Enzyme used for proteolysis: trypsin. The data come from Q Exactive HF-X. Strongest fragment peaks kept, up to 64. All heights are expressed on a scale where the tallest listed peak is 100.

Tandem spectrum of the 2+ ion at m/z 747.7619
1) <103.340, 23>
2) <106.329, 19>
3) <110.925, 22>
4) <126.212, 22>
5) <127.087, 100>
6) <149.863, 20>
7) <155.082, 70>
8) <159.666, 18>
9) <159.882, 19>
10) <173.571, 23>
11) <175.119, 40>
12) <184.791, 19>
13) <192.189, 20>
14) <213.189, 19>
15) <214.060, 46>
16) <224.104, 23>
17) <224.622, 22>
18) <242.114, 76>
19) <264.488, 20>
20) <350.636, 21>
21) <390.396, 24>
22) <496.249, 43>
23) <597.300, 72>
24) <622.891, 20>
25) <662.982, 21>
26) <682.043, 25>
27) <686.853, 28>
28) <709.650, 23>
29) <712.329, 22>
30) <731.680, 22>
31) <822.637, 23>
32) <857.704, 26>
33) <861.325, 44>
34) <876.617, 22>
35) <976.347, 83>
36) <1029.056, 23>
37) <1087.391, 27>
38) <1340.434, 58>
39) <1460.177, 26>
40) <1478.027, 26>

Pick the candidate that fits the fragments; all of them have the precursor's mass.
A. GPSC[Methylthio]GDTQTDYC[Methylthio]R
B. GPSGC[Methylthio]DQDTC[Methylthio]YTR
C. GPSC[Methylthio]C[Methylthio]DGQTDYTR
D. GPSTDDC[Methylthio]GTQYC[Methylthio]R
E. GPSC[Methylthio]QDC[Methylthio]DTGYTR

Answer: E

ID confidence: high
Explained peaks: 127.087 a2; 976.347 y8; 242.114 b3; 597.300 y5; 155.082 b2; 1340.434 y11; 861.325 y7; 496.249 y4; 175.119 y1; 1087.391 y9-NH3; 224.104 b3-H2O; 712.329 y6